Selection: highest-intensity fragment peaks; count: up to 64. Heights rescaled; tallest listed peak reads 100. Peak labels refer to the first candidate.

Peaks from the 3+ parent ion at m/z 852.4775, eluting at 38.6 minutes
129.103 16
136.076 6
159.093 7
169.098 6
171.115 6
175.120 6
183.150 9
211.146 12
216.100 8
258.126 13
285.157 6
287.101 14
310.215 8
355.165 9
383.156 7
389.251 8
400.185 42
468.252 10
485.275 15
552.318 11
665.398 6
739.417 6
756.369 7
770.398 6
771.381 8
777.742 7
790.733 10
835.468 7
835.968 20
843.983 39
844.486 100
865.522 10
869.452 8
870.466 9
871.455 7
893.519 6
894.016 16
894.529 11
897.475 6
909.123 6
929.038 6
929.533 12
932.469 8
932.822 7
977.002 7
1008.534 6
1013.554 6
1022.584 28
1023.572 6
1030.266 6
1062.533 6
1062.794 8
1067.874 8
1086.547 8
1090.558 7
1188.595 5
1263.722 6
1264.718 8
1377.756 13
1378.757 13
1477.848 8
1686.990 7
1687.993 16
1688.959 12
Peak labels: y3 +NKK = 389.251; y4 +Y = 552.318; y5 +L = 665.398; y7 +SL = 865.522; y11 = 1263.722; y12 +N = 1377.756; y15 +PIV = 1686.990; y15²⁺ = 843.983; y16²⁺ +V = 893.519; y17²⁺ +A = 929.038; b2 +IG = 171.115; b3 +N = 285.157; b4 +D = 400.185; b7 +IWA = 770.398; b8 +V = 869.452; y1-H2O = 129.103; y15-NH3²⁺ = 835.468; y18-NH3²⁺ = 1013.554; b4-NH3 = 383.156; int(GND) = 287.101; int(VPI) = 310.215; immonium Y = 136.076; immonium W = 159.093; y17²⁺ 13C = 929.533; y11 13C = 1264.718; y12 13C = 1378.757
Peptide: IGNDIWAVPIVNGNNLSLLYNKK
Est. probability: 99%
PTMs: none; Molecular formula: C117H187N31O33; Monoisotopic mass: 2554.3908 Da; Intensity explained: 39%; Bonds covered: 12 of 22; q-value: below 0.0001; From protein: Bacterial extracellular solute-binding protein (DEACI_0577, A0A8S0XBP5); Organism: Acididesulfobacillus acetoxydans; Observed mass: 2554.411 Da; Residues the ladder does not order: I1-G2, I5-W6, P9-V11, G13-L16, S17-L18, N21-K23

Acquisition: organism=Acididesulfobacillus acetoxydans. The proteins underwent trypsin digestion. Tandem mass spectra were obtained on Orbitrap Exploris 480 by means of HCD fragmentation.